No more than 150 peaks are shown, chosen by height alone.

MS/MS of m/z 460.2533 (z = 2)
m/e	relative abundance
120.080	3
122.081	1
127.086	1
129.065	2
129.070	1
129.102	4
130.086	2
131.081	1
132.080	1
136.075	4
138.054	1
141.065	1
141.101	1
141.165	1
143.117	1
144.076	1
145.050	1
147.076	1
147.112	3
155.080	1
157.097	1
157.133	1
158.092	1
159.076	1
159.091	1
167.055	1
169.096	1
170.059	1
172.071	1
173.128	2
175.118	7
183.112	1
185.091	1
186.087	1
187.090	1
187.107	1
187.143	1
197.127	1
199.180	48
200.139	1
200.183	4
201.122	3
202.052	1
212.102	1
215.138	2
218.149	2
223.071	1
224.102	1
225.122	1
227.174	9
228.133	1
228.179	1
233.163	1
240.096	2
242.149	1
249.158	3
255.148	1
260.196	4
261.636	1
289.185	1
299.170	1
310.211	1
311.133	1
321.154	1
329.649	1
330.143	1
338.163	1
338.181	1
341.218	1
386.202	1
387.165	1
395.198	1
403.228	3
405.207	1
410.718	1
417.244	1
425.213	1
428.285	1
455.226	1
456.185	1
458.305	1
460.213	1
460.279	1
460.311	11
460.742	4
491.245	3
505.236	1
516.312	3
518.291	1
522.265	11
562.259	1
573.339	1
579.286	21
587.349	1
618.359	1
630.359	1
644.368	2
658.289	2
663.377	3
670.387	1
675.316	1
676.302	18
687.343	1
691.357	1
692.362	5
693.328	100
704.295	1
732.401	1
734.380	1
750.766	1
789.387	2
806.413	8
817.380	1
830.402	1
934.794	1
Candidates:
1) LINGPSYR	secure, 99%
Molecular formula: C41H66N12O12; Bonds covered: 7 of 7; Observed mass: 918.492 Da; Stretches of unproven order: none
Peak assignments:
693.33  y6
199.18  a2
579.29  y5
676.30  y6-NH3
522.27  y4
227.17  b2
806.41  y7
175.12  y1
136.08  immonium Y
200.18  a2 M+1
789.39  y7-NH3
675.32  y6-H2O
261.64  y4 2+
341.22  b3
338.18  y2
562.26  y5-NH3
321.15  y2-NH3
505.24  y4-NH3
425.21  y3
228.13  internal IN
158.09  y1-NH3
172.07  internal NG
395.20  y7-NH3 2+
185.09  internal PS
338.16  y6-H2O 2+
228.18  b2 M+1
200.14  internal IN-CO
157.10  internal PS-CO
155.08  internal GP
144.08  internal NG-CO
127.09  internal GP-CO

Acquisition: In terms of species, the sample is from Arabidopsis thaliana. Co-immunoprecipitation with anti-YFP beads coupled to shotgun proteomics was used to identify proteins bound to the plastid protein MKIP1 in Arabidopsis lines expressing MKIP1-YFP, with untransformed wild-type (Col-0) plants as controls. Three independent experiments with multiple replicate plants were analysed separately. Sample conditions: strain: Col-0; extract: anti-YFP co-immunoprecipitate. Proteins were subjected to digestion with trypsin. Spectrometer: Q Exactive. The software merged each recognised isotope cluster into one peak at charge 1.